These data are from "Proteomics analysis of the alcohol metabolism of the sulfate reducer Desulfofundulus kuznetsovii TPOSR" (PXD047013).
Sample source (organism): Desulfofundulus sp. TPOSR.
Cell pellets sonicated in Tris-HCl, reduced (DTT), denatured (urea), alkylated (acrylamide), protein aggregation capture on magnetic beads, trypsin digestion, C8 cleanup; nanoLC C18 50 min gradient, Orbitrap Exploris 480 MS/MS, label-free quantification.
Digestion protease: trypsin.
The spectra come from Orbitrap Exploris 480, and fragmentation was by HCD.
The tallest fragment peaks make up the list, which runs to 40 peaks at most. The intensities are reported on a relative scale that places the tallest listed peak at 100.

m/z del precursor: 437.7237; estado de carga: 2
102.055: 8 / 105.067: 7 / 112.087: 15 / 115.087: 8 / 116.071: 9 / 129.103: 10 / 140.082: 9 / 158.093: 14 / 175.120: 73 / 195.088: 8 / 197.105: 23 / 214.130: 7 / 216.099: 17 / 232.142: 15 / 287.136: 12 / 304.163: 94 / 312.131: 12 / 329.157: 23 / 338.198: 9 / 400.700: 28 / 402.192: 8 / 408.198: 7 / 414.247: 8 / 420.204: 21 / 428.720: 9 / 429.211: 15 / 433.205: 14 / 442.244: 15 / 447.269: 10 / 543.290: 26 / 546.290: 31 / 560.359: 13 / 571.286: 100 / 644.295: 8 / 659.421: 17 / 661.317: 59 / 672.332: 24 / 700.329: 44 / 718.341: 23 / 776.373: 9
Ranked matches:
- GRDLEER (prob. 99%)
Formula: C34H59N13O14 | Calculated monoisotopic mass: 873.4304 Da | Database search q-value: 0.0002 | Source protein: FAD-dependent protein C-terminal domain-containing protein (SAMN02745219_00819, A0A1M6D481) | Residues whose order the peaks leave open: G1-R2
Assigned peaks:
Imm-E	102.055
Imm-R-NH3	112.087
y1-NH3	158.093
y1	175.120
b2-NH3	197.105
b2	214.130
y2-NH3	287.136
y2	304.163
b3-NH3	312.131
b3	329.157
y6-NH3++	400.700
a4	414.247
parent-H2O++	428.720
parent-NH3++	429.211
y3	433.205
b4	442.244
a5	543.290
y4	546.290
b5	571.286
y5-NH3	644.295
y5	661.317
a6	672.332
b6	700.329